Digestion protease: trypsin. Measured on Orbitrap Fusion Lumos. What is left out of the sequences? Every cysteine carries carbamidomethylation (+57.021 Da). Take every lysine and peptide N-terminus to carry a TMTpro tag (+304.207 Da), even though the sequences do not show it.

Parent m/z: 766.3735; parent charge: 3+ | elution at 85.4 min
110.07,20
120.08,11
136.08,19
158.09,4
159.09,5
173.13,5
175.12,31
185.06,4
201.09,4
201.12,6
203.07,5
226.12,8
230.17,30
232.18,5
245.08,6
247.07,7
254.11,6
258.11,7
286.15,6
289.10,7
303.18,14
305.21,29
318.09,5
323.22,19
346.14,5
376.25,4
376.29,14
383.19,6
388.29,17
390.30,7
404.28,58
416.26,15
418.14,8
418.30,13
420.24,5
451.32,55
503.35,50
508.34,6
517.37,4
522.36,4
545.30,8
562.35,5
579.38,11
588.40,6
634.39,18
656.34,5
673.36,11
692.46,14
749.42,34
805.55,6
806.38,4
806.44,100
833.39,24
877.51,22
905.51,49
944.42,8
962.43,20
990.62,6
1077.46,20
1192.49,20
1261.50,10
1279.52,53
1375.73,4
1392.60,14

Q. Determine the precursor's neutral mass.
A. The expression (m/z − 1.00728) × 3 evaluates to 2296.099 Da.

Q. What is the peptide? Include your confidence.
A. VVMDGVISDDECQELQR
Reliability: 99%

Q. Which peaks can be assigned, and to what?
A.
b5 806.44
b1 404.28
y10 1279.52
b2 503.35
b6 905.51
b4 749.42
y1 175.12
whole tag 305.21
y6 833.39
a6 877.51
y8 1077.46
y7 962.43
y9 1192.49
b3 634.39
y3 416.26
y2 303.18
a1 376.29
y11 1392.60
y5 673.36
y10-18 1261.50
y7-18 944.42
internal ECQ 418.14
y4 545.30
internal QE 258.11
internal CQ 289.10
internal MD 247.07
internal IS 201.12
internal DE 245.08
y2-17 286.15
internal SDD 318.09
internal IS-28 173.13
y5-17 656.34
internal VMD 346.14
internal SD 203.07
y1-17 158.09
internal SD-18 185.06

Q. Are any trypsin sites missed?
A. Zero missed sites.